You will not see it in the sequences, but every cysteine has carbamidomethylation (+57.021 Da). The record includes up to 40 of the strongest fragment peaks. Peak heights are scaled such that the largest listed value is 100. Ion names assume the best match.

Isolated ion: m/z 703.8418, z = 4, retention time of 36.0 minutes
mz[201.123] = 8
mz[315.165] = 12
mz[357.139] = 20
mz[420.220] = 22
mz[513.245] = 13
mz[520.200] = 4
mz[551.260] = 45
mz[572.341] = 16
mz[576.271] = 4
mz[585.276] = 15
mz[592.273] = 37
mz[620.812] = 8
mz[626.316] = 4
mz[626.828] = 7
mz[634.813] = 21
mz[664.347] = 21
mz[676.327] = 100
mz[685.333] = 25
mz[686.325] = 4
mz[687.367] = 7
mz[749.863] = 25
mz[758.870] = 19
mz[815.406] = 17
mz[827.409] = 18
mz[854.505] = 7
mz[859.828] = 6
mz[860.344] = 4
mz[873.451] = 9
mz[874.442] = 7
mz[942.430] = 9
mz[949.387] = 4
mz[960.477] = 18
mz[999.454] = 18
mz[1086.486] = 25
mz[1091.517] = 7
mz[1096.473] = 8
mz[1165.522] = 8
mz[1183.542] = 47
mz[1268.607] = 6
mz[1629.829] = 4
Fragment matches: internal VT (201.123); internal PSGD (357.139); y4+ (420.220); b9++ (513.245); internal PSGDY (520.200); y5+ (551.260); b11-H2O++ (576.271); b11++ (585.276); y11++ (592.273); b12++ (634.813); y6+ (664.347); b13-H2O++ (676.327); b13++ (685.333); b14-H2O++ (749.863); b14++ (758.870); b15++ (815.406); y7+ (827.409); y8+ (942.430); y9+ (999.454); y10+ (1086.486); y11-H2O+ (1165.522); y11+ (1183.542); b12+ (1268.607); b15+ (1629.829)
Sequence: TLHGHEHNVSGVTFLPSGDYIMSASR - 0.99
Modified residues: none | Formula: C122H186N36O39S | Mass error: -0.6 ppm | Cleavages seen: 13 of 25 | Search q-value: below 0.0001 | Organism: Nezara viridula | Neutral mass: 2811.338 Da

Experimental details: Source species: Nezara viridula. Experimental condition: material: salivary glands; sex and stage: mature female; extract: soluble protein extract, trypsin digest. Protein cleavage by trypsin. Run on Q Exactive Plus.